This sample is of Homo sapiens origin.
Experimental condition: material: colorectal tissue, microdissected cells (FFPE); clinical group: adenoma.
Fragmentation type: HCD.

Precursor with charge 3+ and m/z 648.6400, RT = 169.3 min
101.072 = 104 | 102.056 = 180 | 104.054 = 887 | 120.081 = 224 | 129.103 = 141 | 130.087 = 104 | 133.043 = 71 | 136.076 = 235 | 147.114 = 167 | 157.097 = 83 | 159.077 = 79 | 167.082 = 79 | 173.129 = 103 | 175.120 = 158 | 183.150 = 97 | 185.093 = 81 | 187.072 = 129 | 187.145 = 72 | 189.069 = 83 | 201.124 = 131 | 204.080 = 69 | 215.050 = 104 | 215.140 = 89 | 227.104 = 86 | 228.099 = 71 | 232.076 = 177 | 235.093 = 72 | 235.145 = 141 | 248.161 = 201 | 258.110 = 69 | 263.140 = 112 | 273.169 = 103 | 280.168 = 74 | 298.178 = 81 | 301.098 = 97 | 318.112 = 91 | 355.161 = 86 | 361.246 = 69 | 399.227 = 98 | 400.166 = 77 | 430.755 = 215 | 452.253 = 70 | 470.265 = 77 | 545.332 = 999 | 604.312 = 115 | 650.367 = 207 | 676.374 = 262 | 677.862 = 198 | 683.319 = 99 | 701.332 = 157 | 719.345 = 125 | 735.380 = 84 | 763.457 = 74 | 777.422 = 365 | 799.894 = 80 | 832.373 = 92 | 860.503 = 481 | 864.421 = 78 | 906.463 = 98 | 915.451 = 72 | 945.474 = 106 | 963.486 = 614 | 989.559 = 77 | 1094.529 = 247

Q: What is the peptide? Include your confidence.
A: AC(cam)SVTSLMMGETMPSITK, 99%

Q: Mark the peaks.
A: immonium E = 102.056; immonium M = 104.054; y1-18 = 129.103; y1-17 = 130.087; immonium C(cam) = 133.043; y1 = 147.114; internal-PS-28 = 157.097; internal-GE-28 = 159.077; internal-PS-18 = 167.082; internal-VT-28 = 173.129; internal-PS = 185.093; internal-GE = 187.072; internal-IT-28 = 187.145; internal-MG = 189.069; internal-VT = 201.124; a2 = 204.080; internal-IT = 215.140; b2 = 232.076; y2 = 248.161; y5^2 = 273.169; internal-PSI-18 = 280.168; internal-PSI = 298.178; b3-18 = 301.098; internal-MGE = 318.112; y3 = 361.246; internal-PSIT = 399.227; b4-18 = 400.166; y5 = 545.332; y6 = 676.374; b7-18 = 701.332; b7 = 719.345; y7 = 777.422; b8-18 = 832.373; y8 = 906.463; y9-18 = 945.474; y9 = 963.486; y10 = 1094.529